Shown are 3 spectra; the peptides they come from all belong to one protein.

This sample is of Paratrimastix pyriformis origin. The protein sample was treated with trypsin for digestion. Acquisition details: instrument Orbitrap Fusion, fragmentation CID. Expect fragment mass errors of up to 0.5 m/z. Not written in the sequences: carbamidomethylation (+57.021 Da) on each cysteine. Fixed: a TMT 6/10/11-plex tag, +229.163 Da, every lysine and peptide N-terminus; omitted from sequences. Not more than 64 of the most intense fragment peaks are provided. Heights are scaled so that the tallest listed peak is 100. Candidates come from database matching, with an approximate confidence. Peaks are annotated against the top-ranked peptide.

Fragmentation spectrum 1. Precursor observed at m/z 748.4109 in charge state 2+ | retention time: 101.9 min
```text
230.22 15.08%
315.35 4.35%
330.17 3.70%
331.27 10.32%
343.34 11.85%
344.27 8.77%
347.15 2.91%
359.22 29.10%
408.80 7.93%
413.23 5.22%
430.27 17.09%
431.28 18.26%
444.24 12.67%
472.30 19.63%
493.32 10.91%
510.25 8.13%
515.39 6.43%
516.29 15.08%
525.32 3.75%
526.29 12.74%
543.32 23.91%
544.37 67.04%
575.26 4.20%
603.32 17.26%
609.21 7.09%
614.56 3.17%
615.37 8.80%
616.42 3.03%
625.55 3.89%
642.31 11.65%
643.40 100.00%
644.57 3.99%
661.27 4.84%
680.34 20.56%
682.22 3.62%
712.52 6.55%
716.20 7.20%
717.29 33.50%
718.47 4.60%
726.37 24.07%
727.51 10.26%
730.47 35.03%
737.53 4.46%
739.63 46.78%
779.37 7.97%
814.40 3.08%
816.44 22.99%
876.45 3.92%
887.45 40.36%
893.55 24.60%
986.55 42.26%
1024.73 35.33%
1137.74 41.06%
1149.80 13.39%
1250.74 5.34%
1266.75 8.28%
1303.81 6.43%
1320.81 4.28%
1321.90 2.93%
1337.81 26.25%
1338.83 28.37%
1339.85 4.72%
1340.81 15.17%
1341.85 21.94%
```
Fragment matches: 347.15 (y3), 510.25 (y4), 609.21 (y5), 680.34 (y6), 779.37 (y7), 893.55 (y8), 1024.73 (y9), 1137.74 (y10), 359.22 (b1), 472.30 (b2), 603.32 (b3), 717.29 (b4), 816.44 (b5), 887.45 (b6), 986.55 (b7), 1250.74 (b9), 330.17 (y3-17), 493.32 (y4-17), 876.45 (y8-17), 1303.81 (b10-18), 331.27 (a1), 444.24 (a2), 575.26 (a3), 739.63 (prec-18(2+)), 718.47 (b4 M+1)
Candidate: ELMNVAVYTAR (0.99)

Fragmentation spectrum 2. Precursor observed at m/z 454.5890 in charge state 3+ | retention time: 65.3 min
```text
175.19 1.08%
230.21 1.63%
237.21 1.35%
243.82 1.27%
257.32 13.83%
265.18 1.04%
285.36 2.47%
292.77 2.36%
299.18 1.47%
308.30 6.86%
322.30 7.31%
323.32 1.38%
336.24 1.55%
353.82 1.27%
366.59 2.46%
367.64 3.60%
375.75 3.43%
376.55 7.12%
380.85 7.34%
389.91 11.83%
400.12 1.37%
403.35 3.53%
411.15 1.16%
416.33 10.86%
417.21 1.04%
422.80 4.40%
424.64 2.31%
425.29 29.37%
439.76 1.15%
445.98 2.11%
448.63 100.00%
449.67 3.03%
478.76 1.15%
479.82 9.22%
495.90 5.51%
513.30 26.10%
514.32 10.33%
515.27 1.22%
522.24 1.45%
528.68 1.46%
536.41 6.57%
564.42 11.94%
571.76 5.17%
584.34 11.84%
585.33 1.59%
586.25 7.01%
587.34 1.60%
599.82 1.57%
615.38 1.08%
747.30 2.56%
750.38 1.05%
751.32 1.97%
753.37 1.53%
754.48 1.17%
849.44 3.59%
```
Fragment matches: 513.30 (y5), 257.32 (y5(2+)), 584.34 (y6), 292.77 (y6(2+)), 747.30 (y7), 424.64 (y8(2+)), 308.30 (b3(2+)), 389.91 (b4(2+)), 849.44 (b5), 416.33 (y4 or b5-18(2+)), 448.63 (prec-18(3+)), 585.33 (y6 M+1)
Candidate: FHTYAPGALR (0.99)

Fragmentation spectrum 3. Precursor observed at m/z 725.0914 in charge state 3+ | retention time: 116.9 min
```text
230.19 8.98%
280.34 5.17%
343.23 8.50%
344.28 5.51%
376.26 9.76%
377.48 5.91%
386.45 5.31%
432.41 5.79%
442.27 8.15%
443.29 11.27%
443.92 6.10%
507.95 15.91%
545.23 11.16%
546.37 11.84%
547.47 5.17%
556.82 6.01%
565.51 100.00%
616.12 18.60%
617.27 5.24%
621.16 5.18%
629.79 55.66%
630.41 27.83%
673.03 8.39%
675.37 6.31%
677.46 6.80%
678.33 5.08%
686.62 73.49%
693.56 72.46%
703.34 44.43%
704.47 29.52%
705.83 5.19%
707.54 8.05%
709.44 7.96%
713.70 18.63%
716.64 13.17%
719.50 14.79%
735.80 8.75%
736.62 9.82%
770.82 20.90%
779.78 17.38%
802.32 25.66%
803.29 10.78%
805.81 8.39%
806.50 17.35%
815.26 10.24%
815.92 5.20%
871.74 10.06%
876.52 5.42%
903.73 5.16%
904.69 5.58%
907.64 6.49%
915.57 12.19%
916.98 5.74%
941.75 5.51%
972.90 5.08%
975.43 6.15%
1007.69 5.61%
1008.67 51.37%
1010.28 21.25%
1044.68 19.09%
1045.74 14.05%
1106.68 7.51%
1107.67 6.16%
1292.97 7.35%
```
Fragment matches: 545.23 (y5), 616.12 (y6), 703.34 (y7), 802.32 (y8), 915.57 (y9), 1044.68 (y10), 386.45 (b3(2+)), 443.29 (b4(2+)), 507.95 (b5(2+)), 565.51 (b6(2+)), 629.79 (b7(2+)), 686.62 (b8(2+)), 735.80 (b9(2+)), 779.78 (b10(2+)), 815.26 (b11(2+)), 871.74 (b12(2+)), 677.46 (b8-18(2+)), 805.81 (b11-18(2+)), 770.82 (b10-17(2+) or b10-18(2+)), 617.27 (y6 M+1), 803.29 (y8 M+1), 1045.74 (y10 M+1)
Candidate: KIANEDELVSALASVR (0.99)

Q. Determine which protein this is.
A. EGF domain-specific O-linked N-acetylglucosamine transferase (PAPYR_4197, A0ABQ8UQH9).

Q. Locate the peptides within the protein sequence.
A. FHTYAPGALR (207-216), KIANEDELVSALASVR (452-467), ELMNVAVYTAR (575-585).

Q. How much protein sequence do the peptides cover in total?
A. Covered: 37 of 601 residues = 6%.